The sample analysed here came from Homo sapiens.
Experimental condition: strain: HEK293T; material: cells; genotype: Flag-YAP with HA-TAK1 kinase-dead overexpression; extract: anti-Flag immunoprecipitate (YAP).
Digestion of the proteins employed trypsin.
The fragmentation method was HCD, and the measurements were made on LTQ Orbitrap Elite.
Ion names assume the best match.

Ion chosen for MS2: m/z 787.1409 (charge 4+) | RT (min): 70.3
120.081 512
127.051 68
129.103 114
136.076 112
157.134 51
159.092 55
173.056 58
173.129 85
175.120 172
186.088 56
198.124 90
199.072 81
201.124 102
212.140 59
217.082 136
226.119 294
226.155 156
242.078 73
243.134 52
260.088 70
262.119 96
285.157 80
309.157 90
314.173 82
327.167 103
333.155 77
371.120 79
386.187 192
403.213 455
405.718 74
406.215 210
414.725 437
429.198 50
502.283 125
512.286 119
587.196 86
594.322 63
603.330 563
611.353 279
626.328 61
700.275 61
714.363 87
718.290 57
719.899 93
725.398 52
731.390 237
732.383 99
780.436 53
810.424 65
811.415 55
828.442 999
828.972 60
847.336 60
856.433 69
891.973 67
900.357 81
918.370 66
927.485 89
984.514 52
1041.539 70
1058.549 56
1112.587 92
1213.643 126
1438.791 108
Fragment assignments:
  175.120 y1 +R
  403.213 y3 +PM
  502.283 y4 +V
  603.330 y5 +T
  731.390 y6 +Q
  828.442 y7 +P
  414.725 y7^2+
  1112.587 y10 +ANV
  1213.643 y11 +T
  1438.791 y13 +PK
  719.899 y13^2+
  891.973 y16^2+ +VMN
  927.485 y17^2+ +A
  984.514 y18^2+ +N
  173.056 b2 +GD
  260.088 b3 +S
  718.290 b7
  847.336 b8 +E
  918.370 b9 +A
  386.187 y3-NH3
  243.134 y4-NH3^2+
  714.363 y6-NH3
  810.424 y7-H2O
  811.415 y7-NH3
  405.718 y7-H2O^2+
  406.215 y7-NH3^2+
  242.078 b3-H2O
  371.120 b4-H2O
  587.196 b6-H2O
  700.275 b7-H2O
  900.357 b9-H2O
  173.129 internal TV-CO
  186.088 internal NA
  198.124 internal PQ-CO
  199.072 internal SE-H2O
  201.124 internal TV
  217.082 internal SE
  226.119 internal PQ
  226.155 internal PK
  262.119 internal FN
  285.157 internal NAV
  309.157 internal PQT-H2O
  314.173 internal LEA
  327.167 internal PQT
  333.155 internal FNA
  429.198 internal DLEA
  512.286 internal PKTAN
  611.353 internal PKTANV
  120.081 imm(F)
Proposed sequence: GDSETDLEALFNAVMNPKTANVPQTVPMR
Confidence: 99%
Modified residues: none; Chemical formula: C134H217N37O46S2; Theoretical neutral mass: 3144.5220 Da; Mass error: +4.0 ppm; Matched intensity: 88%; Bond coverage: 17 of 28; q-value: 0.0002; Protein match: Transcriptional coactivator YAP1 (YAP1, P46937); Location: 59-87; Protein's organism: Homo sapiens; Observed mass: 3144.534 Da